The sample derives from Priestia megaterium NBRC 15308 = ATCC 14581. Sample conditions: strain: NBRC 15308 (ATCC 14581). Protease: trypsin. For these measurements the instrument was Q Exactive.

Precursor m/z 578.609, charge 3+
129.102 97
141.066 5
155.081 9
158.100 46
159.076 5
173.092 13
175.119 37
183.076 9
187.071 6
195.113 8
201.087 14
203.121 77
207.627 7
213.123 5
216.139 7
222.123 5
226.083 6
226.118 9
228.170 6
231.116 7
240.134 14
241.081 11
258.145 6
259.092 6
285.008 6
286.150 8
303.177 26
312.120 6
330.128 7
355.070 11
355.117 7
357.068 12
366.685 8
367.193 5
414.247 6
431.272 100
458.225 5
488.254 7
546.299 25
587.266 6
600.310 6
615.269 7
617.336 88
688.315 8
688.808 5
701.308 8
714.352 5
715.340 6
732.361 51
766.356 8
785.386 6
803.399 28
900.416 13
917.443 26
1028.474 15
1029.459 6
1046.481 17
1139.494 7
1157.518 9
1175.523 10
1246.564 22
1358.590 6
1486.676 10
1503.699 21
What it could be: {"MVKEAEENADADKQR": 0.99}
Elemental formula: C69H116N22O28S | Share of listed intensity explained: 74% | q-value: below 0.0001 | Source protein: Chaperone protein DnaK (dnaK, P05646) | Location: 485-499 | Taxon: Priestia megaterium | Measured neutral mass: 1732.805 Da | Stretches of unproven order: M1-V2, K3-E4
Peaks accounted for:
m/z 431.272: y3+
m/z 617.336: y5+
m/z 203.121: a2+
m/z 732.361: y6+
m/z 175.119: y1+
m/z 803.399: y7+
m/z 917.443: y8+
m/z 303.177: y2+
m/z 546.299: y4+
m/z 1246.564: y11+
m/z 1503.699: y13+
m/z 1046.481: y9+
m/z 1028.474: y9-H2O+
m/z 240.134: internal KE-H2O
m/z 201.087: internal EA
m/z 900.416: y8-NH3+
m/z 173.092: internal EA-CO
m/z 241.081: internal EE-H2O
m/z 1486.676: y13-NH3+
m/z 1175.523: y10+
m/z 183.076: internal EA-H2O
m/z 1157.518: y10-H2O+
m/z 286.150: y2-NH3+
m/z 366.685: y6++
m/z 216.139: y3++
m/z 488.254: b4+
m/z 231.116: b2+
m/z 615.269: y11-NH3++
m/z 330.128: internal EAE
m/z 207.627: y3-NH3++
m/z 258.145: internal KE
m/z 259.092: internal EE
m/z 715.340: y6-NH3+
m/z 312.120: internal EAE-H2O
m/z 1029.459: y9-NH3+
m/z 600.310: y5-NH3+
m/z 187.071: internal AD
m/z 1358.590: y12-NH3+
m/z 414.247: y3-NH3+
m/z 228.170: internal VK
m/z 785.386: y7-H2O+
m/z 159.076: internal AD-CO
m/z 458.225: internal KEAE
m/z 714.352: y6-H2O+